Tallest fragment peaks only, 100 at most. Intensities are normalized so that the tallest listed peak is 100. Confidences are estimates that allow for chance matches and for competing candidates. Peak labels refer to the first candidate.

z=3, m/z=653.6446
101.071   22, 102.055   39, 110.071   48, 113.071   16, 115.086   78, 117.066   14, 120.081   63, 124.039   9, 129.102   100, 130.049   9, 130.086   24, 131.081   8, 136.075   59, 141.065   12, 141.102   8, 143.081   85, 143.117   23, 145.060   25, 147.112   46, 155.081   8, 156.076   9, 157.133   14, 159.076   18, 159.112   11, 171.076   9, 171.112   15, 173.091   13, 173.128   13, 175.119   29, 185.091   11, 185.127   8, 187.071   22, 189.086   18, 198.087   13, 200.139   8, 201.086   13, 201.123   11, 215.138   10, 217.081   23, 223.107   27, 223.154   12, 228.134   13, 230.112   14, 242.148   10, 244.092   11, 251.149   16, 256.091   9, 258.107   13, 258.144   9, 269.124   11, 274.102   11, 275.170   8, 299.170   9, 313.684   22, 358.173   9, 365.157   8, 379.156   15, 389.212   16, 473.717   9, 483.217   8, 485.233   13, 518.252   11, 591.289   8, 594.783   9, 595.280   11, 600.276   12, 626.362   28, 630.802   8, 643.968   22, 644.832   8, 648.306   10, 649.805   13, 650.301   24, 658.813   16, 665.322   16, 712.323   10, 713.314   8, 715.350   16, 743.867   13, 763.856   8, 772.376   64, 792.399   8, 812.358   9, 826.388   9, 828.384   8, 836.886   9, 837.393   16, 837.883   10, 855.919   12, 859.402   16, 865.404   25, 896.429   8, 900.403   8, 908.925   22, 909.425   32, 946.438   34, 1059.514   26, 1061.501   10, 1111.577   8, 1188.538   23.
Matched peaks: y1 +K 147.112, y2 +Q 275.170, y3 +N 389.212, y4 +E 518.252, y5 +F 665.322, y7 +GH 859.402, y8 +S 946.438, y8 2+ 473.717, y9 +L 1059.514, y10 2+ +E 594.783, y11 2+ +Q 658.813, y12 2+ +L 715.350, y13 2+ +G 743.867, y14 2+ +G 772.376, y16 2+ +GE 865.404, y17 2+ +S 908.925, b2 +AA 143.081, b3 +S 230.112, b10 900.403, y1-H2O 129.102, y1-NH3 130.086, y2-NH3 258.144, y11-H2O 2+ 649.805, y11-NH3 2+ 650.301, y14-NH3 2+ 763.856, y15-NH3 2+ 828.384, b4-H2O 269.124, b15-H2O 2+ 712.323, a2 115.086, int. SG-CO 117.066, int. AS-CO 131.081, int. AS-H2O 141.065, int. GL-CO 143.117, int. SG 145.060, int. AS 159.076, int. GL 171.112, int. LS-CO 173.128, int. GE 187.071, int. LS 201.123, int. GGL 228.134, int. LQ 242.148, int. EN 244.092, int. SGE-H2O 256.091, int. QE 258.107, int. SGE 274.102, int. GLQ 299.170, imm(Q) 101.071, imm(E) 102.055, imm(H) 110.071, imm(F) 120.081, y10 2+ 13C 595.280, y17 2+ 13C 909.425
Sequences that fit:
#1 AASGEGGLQELSGHFENQK (prob. 0.99)
Matched intensity: 65%
Species: Homo sapiens
Specificity: one end was not made by the enzyme

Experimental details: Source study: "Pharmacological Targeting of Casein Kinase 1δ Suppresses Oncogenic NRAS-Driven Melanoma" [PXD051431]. Biological source: Homo sapiens. The study asks how oncogenic NRAS Q61 mutants are stabilised in melanoma and identifies CK1δ and the deubiquitinase USP46 as regulators. Tandem affinity purification coupled to mass spectrometry was used to find interactors of FLAG-S-tagged NRAS Q61R and USP46, compared with an empty vector control, in melanoma cells. Sample details: material: cells; treatment: bait: FLAG-S-USP46; extract: tandem affinity purification (anti-FLAG then S-protein). Cleavage enzyme: trypsin. Acquisition details: instrument Q Exactive, fragmentation HCD.